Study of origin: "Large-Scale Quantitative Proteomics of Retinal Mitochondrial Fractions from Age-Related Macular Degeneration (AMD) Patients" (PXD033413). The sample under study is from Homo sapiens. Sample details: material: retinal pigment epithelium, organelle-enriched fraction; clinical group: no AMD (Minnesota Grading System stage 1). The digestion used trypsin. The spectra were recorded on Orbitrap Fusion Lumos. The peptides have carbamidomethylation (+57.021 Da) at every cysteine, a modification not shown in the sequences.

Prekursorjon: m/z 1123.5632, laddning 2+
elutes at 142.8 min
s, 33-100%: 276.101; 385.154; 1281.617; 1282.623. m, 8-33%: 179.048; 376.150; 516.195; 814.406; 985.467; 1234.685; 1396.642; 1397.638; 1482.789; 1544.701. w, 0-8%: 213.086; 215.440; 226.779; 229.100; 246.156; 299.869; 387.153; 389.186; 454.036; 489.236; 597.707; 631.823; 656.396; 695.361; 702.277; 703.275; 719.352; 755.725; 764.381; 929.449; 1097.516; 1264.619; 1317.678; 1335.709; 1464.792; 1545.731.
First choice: KLGSNTYPFLLTFPDYLPC
Probability: 0.90
Modifications: only the fixed ones
Elemental formula: C107H156N22O29S
Theoretical neutral mass: 2245.1129 Da
Precursor mass error: -0.5 ppm
Share of listed intensity explained: 35%
Backbone bonds with an ion: 7 of 18
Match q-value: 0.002
Precursor neutral mass: 2245.112 Da
Stretches of unproven order: K1-Y7, P8-L11, P14-Y16
Interpreted peaks:
y_1	179.048
y_2	276.101
y_3	389.186
b_7	764.381
b_11	1234.685
b_12	1335.709
b_13	1482.789
b_13-H2O	1464.792
internal-PDY	376.150
internal-PDYL	489.236